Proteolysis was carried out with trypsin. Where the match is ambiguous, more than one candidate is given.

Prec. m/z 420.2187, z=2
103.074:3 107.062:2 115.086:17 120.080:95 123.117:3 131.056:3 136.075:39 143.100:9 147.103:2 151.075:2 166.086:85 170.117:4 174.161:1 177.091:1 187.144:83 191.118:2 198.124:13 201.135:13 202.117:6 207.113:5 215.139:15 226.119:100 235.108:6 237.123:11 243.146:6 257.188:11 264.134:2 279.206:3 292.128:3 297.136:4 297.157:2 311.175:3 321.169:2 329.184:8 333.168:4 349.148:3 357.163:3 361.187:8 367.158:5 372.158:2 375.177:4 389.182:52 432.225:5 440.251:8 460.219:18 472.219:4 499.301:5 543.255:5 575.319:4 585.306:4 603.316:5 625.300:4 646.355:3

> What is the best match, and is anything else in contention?
TLPQYAF
How sure: high, 85%
Alternative assignments: other [very low, 15%]

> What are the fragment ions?
m/z 120.08: immonium F
m/z 136.08: immonium Y
m/z 166.09: y1
m/z 187.14: a2
m/z 198.12: internal PQ-CO
m/z 207.11: internal YA-CO
m/z 215.14: b2
m/z 226.12: internal PQ
m/z 235.11: internal YA
m/z 237.12: y2
m/z 264.13: internal QY-CO
m/z 292.13: internal QY
m/z 389.18: internal PQY
m/z 440.25: b4
m/z 460.22: internal PQYA
m/z 575.32: a5
m/z 585.31: b5-H2O
m/z 603.32: b5
m/z 625.30: y5

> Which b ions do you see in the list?
b2, b4 and b5.

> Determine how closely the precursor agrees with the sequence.
The calculated m/z comes out at 420.2185, for an error of +0.4 ppm.

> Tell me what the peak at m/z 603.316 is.
What appears at m/z 603.316 is b5, namely the first 5 residues (TLPQY), charge 1+.

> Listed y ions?
y1, y2 and y5.